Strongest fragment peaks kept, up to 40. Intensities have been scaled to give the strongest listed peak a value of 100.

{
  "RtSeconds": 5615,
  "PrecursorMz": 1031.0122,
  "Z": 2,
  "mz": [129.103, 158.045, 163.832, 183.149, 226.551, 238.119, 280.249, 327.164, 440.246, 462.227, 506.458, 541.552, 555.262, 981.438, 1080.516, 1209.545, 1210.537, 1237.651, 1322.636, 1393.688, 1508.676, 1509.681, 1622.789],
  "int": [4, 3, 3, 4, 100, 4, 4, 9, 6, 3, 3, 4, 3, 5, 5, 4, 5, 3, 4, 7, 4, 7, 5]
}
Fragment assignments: -
Likeliest peptide: unknown

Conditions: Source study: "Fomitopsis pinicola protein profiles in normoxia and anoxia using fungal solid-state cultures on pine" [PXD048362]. Organism(s): Fomitopsis pinicola. Protein digestion was performed with trypsin. Spectra were acquired on Orbitrap Exploris 480.